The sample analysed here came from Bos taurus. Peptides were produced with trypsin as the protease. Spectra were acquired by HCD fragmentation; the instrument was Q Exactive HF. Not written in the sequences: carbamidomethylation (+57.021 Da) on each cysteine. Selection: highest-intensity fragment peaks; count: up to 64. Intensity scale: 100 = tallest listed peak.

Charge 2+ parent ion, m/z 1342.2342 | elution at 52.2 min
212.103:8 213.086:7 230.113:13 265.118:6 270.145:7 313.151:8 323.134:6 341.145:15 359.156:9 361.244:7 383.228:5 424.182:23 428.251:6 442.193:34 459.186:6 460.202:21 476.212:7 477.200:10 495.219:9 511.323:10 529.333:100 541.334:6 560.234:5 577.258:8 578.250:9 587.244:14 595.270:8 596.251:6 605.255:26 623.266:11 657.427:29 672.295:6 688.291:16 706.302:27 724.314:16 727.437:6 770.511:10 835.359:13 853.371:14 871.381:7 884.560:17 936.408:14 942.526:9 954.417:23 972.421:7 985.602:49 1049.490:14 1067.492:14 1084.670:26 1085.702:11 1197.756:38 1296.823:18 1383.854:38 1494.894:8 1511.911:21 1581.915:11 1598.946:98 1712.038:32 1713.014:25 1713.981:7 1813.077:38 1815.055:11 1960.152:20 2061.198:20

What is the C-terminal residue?
Lysine, written K.

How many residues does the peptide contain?
Length: 24 residues.

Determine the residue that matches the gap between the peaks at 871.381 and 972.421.
Observed difference: 101.040. Matching residue: threonine (T). Residue mass: 101.048.

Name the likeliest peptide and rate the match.
- ETQTYTFTISQSVLVTNLKPATIK - 99%

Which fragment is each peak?
212.103: int. TQ-H2O, 213.086: b2-H2O, 230.113: int. TQ, 265.118: int. TY, 270.145: int. PAT, 341.145: b3-H2O, 359.156: b3, 361.244: y3, 383.228: int. PATI, 428.251: int. QSVL, 442.193: b4-H2O, 460.202: b4, 511.323: y5-H2O, 529.333: y5, 595.270: a5, 605.255: b5-H2O, 623.266: b5, 657.427: y6, 706.302: b6-H2O, 724.314: b6, 770.511: y7, 853.371: b7-H2O, 871.381: b7, 884.560: y8, 954.417: b8-H2O, 972.421: b8, 985.602: y9, 1084.670: y10, 1197.756: y11, 1296.823: y12, 1383.854: y13, 1494.894: y14-NH3, 1511.911: y14, 1581.915: y15-NH3, 1598.946: y15, 1712.038: y16, 1813.077: y17, 1960.152: y18, 2061.198: y19